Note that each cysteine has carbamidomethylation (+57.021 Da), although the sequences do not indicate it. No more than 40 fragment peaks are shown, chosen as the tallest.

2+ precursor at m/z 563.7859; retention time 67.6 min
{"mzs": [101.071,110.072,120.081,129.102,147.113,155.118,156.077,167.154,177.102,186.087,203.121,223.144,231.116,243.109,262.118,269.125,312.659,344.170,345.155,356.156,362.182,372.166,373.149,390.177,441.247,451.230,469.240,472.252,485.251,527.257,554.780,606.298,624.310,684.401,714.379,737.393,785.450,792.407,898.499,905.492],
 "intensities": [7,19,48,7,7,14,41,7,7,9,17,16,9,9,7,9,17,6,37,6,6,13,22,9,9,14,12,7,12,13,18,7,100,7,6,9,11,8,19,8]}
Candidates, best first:
1) QGGFLPGGGSLH: 99%
Modified residues: none; Elemental formula: C50H75N15O15; Mass error: +0.5 ppm; From protein: Homogentisate 1,2-dioxygenase (HGD, Q93099); Protein positions: 354-365; Measured neutral mass: 1125.557 Da; Residues whose order the peaks leave open: Q1-G2, G7-L11
Identified fragments:
624.310: y(7)
120.081: Imm-F
156.077: y(1)
373.149: b(4)-17
110.072: Imm-H
554.780: precursor-18^2
312.659: y(7)^2
527.257: y(6)
372.166: b(4)-18
469.240: int(PGGGSL)
485.251: b(5)-18
737.393: y(8)
186.087: b(2)
243.109: b(3)
390.177: b(4)
269.125: int(PGGG)
606.298: y(7)-18
101.071: a(1)
262.118: int(GGF)
356.156: int(PGGGS)
362.182: a(4)

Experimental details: The sample was sourced from Homo sapiens. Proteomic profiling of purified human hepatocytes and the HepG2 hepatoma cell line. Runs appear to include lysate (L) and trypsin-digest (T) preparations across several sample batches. Sample conditions: method: Q Exactive, LC-MS/MS. Ions fragmented via HCD.